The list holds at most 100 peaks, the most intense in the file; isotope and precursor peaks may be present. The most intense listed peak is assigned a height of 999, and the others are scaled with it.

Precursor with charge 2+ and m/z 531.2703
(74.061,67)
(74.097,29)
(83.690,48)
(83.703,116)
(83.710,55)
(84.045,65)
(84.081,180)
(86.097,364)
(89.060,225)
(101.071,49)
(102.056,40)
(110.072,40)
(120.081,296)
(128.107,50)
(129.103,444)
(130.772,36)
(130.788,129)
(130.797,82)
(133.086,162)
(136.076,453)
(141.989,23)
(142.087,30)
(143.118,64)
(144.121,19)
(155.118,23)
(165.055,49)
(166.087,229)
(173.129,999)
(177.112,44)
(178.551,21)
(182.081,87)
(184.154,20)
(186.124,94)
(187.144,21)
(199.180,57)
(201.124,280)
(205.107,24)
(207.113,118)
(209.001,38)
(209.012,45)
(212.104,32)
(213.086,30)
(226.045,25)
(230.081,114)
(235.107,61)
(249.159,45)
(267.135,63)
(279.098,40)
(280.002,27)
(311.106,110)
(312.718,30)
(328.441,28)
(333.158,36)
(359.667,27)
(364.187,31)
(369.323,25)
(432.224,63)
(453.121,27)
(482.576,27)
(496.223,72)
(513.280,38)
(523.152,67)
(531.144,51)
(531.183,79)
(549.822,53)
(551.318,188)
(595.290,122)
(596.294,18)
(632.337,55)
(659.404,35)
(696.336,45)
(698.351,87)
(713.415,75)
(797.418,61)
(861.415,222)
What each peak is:
m/z 74.061: a1+
m/z 84.081: Imm-K-NH3
m/z 120.081: Imm-F
m/z 136.076: Imm-Y
m/z 166.087: y1+
m/z 173.129: a2+
m/z 186.124: internal GK
m/z 201.124: b2+
m/z 267.135: y2+
m/z 311.106: internal YM[Oxidation]
m/z 333.158: internal M[Oxidation]GK
m/z 364.187: b3+
m/z 432.224: internal M[Oxidation]GKV
m/z 496.223: internal YM[Oxidation]GK
m/z 551.318: y5+
m/z 632.337: b6-CH4SO+
m/z 696.336: b6+
m/z 698.351: y6+
m/z 797.418: y7-CH4SO+
m/z 861.415: y7+
Match: TVYM[Oxidation]GKVTF - confident
Chemical formula: C49H76N10O14S | Intensity explained: 50% | Bond coverage: 6 of 8 | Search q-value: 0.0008 | Source protein: Dynactin subunit 1 (DCTN1, Q14203) | Position in protein: 1242-1250 | Neutral mass: 1060.526 Da

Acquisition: Sample from Homo sapiens. The peptides were analyzed without enzymatic digestion. Mass spectrometer: Q Exactive HF.